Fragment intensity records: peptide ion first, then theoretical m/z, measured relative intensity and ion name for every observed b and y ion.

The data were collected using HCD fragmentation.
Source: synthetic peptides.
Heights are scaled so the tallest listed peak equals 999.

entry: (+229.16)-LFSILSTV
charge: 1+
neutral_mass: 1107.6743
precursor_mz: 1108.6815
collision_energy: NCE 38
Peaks
219.134; I=20 <y2>
490.323; I=490 <b2>
577.355; I=999 <b3>
690.439; I=290 <b4>
803.523; I=70 <b5>
890.555; I=20 <b6>
$$$$

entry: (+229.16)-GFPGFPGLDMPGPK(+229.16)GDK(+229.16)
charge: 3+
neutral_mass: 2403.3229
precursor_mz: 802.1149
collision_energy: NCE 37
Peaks
287.192; I=410 <b1>
376.276; I=639 <y1>
434.260; I=879 <b2>
491.303; I=40 <y2>
501.821; I=290 <y5++>
530.332; I=170 <y6++>
548.324; I=160 <y3>
578.858; I=999 <y7++>
588.334; I=290 <b4>
644.378; I=849 <y8++>
701.892; I=60 <y9++>
735.403; I=689 <b5>
758.434; I=20 <y10++>
786.945; I=20 <y11++>
835.471; I=300 <y12++>
889.477; I=80 <b7>
909.005; I=30 <y13++>
929.010; I=10 <b14++>
937.516; I=30 <y14++>
986.042; I=140 <y15++>
1015.034; I=50 <b16++>
1059.656; I=130 <y6>
1117.588; I=350 <b9>
1156.709; I=240 <y7>
1248.628; I=70 <b10>
1287.750; I=60 <y8>
1402.776; I=20 <y9>
1572.882; I=10 <y11>
1669.935; I=10 <y12>
$$$$

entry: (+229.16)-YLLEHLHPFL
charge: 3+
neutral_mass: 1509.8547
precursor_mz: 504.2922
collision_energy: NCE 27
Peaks
132.102; I=50 <y1>
279.170; I=120 <y2>
376.223; I=400 <y3>
382.216; I=60 <y6++>
393.234; I=20 <b1>
443.255; I=230 <b5++>
446.737; I=20 <y7++>
499.797; I=180 <b6++>
506.318; I=110 <b2>
513.282; I=20 <y4>
559.821; I=10 <y9++>
568.327; I=999 <b7++>
616.853; I=80 <b8++>
619.402; I=90 <b3>
626.366; I=30 <y5>
690.387; I=140 <b9++>
748.444; I=120 <b4>
763.425; I=40 <y6>
885.503; I=40 <b5>
892.468; I=20 <y7>
998.587; I=140 <b6>
$$$$

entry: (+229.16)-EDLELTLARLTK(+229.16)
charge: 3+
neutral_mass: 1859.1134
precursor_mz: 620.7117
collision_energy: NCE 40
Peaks
359.213; I=280 <b1>
373.758; I=60 <y4++>
376.276; I=460 <y1>
409.276; I=70 <y5++>
465.819; I=70 <y6++>
474.240; I=939 <b2>
477.323; I=699 <y2>
516.342; I=70 <y7++>
572.884; I=440 <y8++>
587.324; I=370 <b3>
590.407; I=639 <y3>
635.864; I=200 <b9++>
637.406; I=90 <y9++>
692.406; I=30 <b10++>
693.948; I=539 <y10++>
716.366; I=999 <b4>
742.930; I=80 <b11++>
746.509; I=30 <y4>
751.461; I=270 <y11++>
817.546; I=50 <y5>
829.450; I=460 <b5>
930.498; I=340 <b6>
1031.677; I=80 <y7>
1043.582; I=70 <b7>
1114.619; I=70 <b8>
1144.761; I=50 <y8>
1273.804; I=50 <y9>
1386.888; I=10 <y10>
1484.852; I=10 <b11>
1501.915; I=20 <y11>
$$$$

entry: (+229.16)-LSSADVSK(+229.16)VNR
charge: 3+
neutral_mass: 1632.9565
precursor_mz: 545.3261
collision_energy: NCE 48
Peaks
175.119; I=899 <y1>
289.162; I=180 <y2>
343.254; I=490 <b1>
388.230; I=160 <y3>
416.764; I=40 <y5++>
430.286; I=310 <b2>
466.298; I=310 <y6++>
517.318; I=410 <b3>
559.330; I=40 <y8++>
588.355; I=270 <b4>
602.846; I=20 <y9++>
623.874; I=70 <b8++>
646.362; I=50 <y10++>
703.382; I=999 <b5>
730.430; I=50 <b10++>
745.488; I=30 <y4>
802.451; I=110 <b6>
832.520; I=60 <y5>
889.483; I=110 <b7>
931.589; I=90 <y6>
1046.616; I=20 <y7>
1204.685; I=30 <y9>
1291.717; I=50 <y10>
$$$$

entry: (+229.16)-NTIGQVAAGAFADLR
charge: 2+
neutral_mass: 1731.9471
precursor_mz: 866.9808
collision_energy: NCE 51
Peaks
175.119; I=899 <y1>
288.203; I=999 <y2>
344.213; I=679 <b1>
403.230; I=20 <y3>
445.261; I=470 <b2>
558.345; I=200 <b3>
615.366; I=220 <b4>
743.425; I=340 <b5>
842.493; I=40 <b6>
913.530; I=20 <b7>
$$$$

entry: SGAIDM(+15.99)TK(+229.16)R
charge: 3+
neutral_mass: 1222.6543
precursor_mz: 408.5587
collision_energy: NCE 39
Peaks
145.061; I=999 <b2>
175.119; I=442 <y1>
216.098; I=228 <b3>
266.692; I=314 <y2++>
317.216; I=143 <y3++>
390.734; I=271 <y4++>
448.247; I=585 <y5++>
504.789; I=342 <y6++>
540.308; I=200 <y7++>
568.818; I=200 <y8++>
$$$$